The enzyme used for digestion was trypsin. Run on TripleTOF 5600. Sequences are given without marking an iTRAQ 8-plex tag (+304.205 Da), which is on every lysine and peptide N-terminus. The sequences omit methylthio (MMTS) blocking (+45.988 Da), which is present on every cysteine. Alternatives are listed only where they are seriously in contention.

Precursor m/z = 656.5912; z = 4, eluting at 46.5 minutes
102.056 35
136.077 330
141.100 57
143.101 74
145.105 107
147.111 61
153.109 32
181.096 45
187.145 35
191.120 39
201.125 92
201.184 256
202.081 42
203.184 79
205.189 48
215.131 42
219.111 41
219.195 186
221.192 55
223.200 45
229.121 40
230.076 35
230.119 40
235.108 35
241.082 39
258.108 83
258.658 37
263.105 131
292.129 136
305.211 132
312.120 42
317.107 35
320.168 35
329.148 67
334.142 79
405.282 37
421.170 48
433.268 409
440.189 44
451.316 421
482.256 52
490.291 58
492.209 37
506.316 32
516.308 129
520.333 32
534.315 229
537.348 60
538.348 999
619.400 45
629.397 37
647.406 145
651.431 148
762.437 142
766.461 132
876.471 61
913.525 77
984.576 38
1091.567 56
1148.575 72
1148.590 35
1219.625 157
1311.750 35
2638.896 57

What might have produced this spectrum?
QTIDNSQGAYQEAFDISK (confident, 99%)

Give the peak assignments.
102.056: imm. E | 136.077: imm. Y | 201.125: int. IS | 202.081: int. NS | 219.111: int. AF | 230.076: int. DN | 235.108: int. AY | 258.108: int. QE | 263.105: int. FD | 292.129: int. YQ | 305.211: tag ion | 317.107: int. DNS | 334.142: int. AFD | 405.282: a1 | 421.170: int. YQE | 433.268: b1 | 451.316: y1 | 492.209: int. AYQE | 506.316: a2 | 516.308: b2-18 | 520.333: y2-18 | 534.315: b2 | 538.348: y2 | 619.400: a3 | 629.397: b3-18 | 647.406: b3 | 651.431: y3 | 762.437: b4 | 766.461: y4 | 876.471: b5 | 913.525: y5 | 984.576: y6 | 1091.567: b7 | 1148.590: b8 | 1219.625: b9

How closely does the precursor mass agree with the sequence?
Computed m/z 656.5919, giving -1.1 ppm error.